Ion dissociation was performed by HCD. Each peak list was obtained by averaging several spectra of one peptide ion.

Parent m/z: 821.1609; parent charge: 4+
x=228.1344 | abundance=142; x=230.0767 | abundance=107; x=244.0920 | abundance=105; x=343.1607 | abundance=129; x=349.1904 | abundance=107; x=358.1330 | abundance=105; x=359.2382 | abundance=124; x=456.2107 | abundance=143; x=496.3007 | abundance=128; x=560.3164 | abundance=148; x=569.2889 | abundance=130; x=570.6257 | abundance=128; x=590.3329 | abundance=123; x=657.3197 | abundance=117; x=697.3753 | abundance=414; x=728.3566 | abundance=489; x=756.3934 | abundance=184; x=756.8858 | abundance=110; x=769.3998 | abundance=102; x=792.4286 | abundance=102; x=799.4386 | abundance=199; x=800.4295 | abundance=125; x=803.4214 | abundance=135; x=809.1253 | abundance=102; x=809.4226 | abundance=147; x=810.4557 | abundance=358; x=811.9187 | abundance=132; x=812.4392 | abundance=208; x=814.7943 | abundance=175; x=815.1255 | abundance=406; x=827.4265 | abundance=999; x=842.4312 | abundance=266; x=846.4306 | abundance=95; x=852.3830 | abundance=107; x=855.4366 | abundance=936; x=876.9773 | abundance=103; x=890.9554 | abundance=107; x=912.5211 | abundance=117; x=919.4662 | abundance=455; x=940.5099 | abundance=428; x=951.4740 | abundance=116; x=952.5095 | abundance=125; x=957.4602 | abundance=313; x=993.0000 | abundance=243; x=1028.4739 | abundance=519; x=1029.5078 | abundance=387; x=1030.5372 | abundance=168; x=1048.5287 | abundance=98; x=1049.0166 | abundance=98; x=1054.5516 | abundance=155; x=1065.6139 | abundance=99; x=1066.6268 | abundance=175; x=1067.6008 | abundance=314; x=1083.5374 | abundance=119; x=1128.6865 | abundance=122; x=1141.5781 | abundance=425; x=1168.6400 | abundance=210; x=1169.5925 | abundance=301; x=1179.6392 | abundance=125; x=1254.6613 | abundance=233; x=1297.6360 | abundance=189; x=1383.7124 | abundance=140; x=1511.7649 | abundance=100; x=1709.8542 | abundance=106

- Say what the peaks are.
  228.1344 internal-IN, 230.0767 internal-ND, 244.0920 internal-DQ, 343.1607 internal-IND, 358.1330 internal-NDQ, 359.2382 y3, 456.2107 internal-PTGAE, 496.3007 y4, 569.2889 internal-PTGAEL, 570.6257 y16+++, 657.3197 b5, 728.3566 b6, 756.3934 y14++, 756.8858 y14++ M+1, 799.4386 a7, 800.4295 a7 M+1, 809.4226 b7-H2O, 827.4265 b7, 842.4312 y7, 846.4306 y16-H2O++, 855.4366 y16++, 890.9554 y17++, 912.5211 a8, 919.4662 y18++, 940.5099 b8, 957.4602 y8, 993.0000 y19++, 1054.5516 b9, 1141.5781 y10, 1254.6613 y11, 1297.6360 b11, 1383.7124 y12, 1511.7649 y14, 1709.8542 y16

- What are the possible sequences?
  EREELAVINDQFGAPTGAELLADC[Carbamidomethyl]T[Methyl]AHAIR, 99%